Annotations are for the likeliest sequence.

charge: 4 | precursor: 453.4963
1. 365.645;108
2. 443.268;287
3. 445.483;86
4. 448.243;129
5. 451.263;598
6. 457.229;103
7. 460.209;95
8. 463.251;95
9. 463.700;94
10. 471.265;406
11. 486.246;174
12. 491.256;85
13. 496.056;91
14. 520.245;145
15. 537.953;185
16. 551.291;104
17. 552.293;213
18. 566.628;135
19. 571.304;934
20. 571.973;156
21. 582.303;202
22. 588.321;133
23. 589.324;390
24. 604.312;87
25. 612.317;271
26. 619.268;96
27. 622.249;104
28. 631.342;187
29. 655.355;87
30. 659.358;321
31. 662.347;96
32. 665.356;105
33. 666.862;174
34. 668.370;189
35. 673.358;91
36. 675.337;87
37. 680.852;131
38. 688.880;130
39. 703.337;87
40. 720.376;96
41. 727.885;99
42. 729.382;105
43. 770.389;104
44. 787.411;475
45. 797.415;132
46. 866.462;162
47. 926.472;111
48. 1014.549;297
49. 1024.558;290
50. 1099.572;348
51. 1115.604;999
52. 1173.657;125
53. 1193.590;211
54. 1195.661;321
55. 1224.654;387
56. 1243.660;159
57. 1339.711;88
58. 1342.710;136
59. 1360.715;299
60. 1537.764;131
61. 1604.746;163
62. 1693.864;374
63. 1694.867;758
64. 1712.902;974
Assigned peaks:
a4 443.268
y3 451.263
b4 471.265
b5-NH3 551.291
y14³⁺ 571.304
y4 588.321
y5 659.358
y11-NH3²⁺ 662.347
b12²⁺ 680.852
y12²⁺ 727.885
y6-NH3 770.389
y6 787.411
b7 797.415
y7-NH3 926.472
y8 1014.549
b9 1024.558
y9 1115.604
y10 1243.660
b12-H2O 1342.710
b12 1360.715
y14-H2O 1693.864
y14-NH3 1694.867
Putative IDs:
1. VTRNPQTARQAHLYR (very strong, 99%)
PTMs: none | Elemental formula: C77H127N29O22 | Calculated monoisotopic mass: 1809.9710 Da | Precursor mass error: -8.2 ppm | Intensity explained: 50% | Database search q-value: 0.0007 | From protein: Pyruvate kinase PKM (Pkm, P52480) | Taxon: Mus musculus | Residues whose order the peaks leave open: T2-R3, A8-R9, L13-R15

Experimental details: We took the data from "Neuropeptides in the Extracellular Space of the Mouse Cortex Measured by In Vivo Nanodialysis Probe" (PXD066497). The sample was taken from Mus musculus. A protease was not used on the sample before the peptides were measured. Instrument | timsTOF Pro.